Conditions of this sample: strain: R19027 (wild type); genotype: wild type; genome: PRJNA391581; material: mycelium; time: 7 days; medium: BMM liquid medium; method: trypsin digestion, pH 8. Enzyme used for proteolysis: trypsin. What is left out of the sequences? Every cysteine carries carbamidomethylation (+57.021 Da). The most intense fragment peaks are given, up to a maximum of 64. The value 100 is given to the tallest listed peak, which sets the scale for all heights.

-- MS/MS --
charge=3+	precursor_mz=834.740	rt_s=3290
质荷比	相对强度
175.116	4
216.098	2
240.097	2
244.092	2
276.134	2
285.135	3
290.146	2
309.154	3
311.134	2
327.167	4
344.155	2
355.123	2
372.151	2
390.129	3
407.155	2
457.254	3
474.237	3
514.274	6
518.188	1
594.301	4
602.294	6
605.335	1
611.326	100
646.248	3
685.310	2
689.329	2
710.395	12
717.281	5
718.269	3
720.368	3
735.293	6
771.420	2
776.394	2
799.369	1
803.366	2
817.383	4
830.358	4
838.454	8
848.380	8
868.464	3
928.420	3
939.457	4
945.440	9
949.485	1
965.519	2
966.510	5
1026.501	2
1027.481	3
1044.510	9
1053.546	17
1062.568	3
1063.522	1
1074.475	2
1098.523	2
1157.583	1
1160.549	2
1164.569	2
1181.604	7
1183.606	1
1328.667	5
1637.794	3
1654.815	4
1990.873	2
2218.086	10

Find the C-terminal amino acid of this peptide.
R, that is, arginine.

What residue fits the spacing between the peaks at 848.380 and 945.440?
A gap of 97.060 fits proline (P), residue mass 97.053.

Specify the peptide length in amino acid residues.
Number of residues: 22.

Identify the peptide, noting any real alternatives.
EYDQQALPTQFQSQQVPGPNAR
ID confidence: 0.99

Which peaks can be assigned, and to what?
{"y1": 175.116, "y4": 457.254, "y5": 514.274, "y6": 611.326, "y7": 710.395, "y8": 838.454, "y9": 966.510, "y10": 1053.546, "y11": 1181.604, "y12": 1328.667, "y15": 1654.815, "b6": 735.293, "b7": 848.380, "b8": 945.440, "y6-NH3": 594.301, "y9-NH3": 949.485, "y11-NH3": 1164.569, "y15-NH3": 1637.794, "b3-H2O": 390.129, "b4-H2O": 518.188, "b5-H2O": 646.248, "b6-H2O": 717.281, "b6-NH3": 718.269, "b7-H2O": 830.358, "internal QS": 216.098, "internal DQ": 244.092, "internal QF": 276.134, "internal PTQ-H2O": 309.154, "internal PTQ": 327.167, "internal QSQ": 344.155, "internal DQQ": 372.151, "internal YDQ": 407.155, "internal PTQF": 474.237, "internal PTQFQ": 602.294, "internal PTQFQS": 689.329}

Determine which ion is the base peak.
Ion y6 is the peak at m/z 611.326: the last 6 residues (PGPNAR), charge 1+.

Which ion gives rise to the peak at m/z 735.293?
That's b6 at m/z 735.293, in other words the first 6 residues (EYDQQA), charge 1+.